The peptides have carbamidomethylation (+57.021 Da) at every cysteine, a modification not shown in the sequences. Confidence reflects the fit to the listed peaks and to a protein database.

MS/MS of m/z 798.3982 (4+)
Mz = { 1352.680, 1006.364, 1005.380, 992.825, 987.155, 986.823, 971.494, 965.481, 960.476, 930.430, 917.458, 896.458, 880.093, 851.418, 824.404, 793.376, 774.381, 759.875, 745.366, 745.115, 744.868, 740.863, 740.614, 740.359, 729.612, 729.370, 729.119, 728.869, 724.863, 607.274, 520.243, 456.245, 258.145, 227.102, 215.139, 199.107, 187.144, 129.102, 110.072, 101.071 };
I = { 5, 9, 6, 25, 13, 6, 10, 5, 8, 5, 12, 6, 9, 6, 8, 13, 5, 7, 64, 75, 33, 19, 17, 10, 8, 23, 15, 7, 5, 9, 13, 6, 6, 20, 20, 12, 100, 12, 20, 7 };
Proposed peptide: TIPELSVRPSELEDGHTALNTHSVSPM(ox)EK
Confidence: fairly confident
Calculated monoisotopic mass: 3189.5612 Da; Precursor mass error: +0.8 ppm; Explained intensity: 64%; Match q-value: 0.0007; Observed mass: 3189.564 Da; Residues whose order the peaks leave open: T1-I2, L5-T21, S23-V24, P26-K29
Assigned peaks: 110.072 = immonium H, 129.102 = y1-H2O, 187.144 = a2, 215.139 = b2, 258.145 = y2-H2O, 456.245 = y4-CH4SO, 520.243 = y4, 607.274 = y5, 744.868 = y27++++, 745.115 = y27++++ isotope, 745.366 = y27++++ 2nd isotope, 793.376 = y7, 917.458 = y25+++, 930.430 = y8, 960.476 = y26+++, 992.825 = y27+++

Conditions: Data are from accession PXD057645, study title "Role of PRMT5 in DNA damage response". Sample organism: Homo sapiens. Conditions of this sample: treatment: untreated. Protein digestion was performed with trypsin. Mass spectrometer: Orbitrap Exploris 240. Fragmentation method: HCD.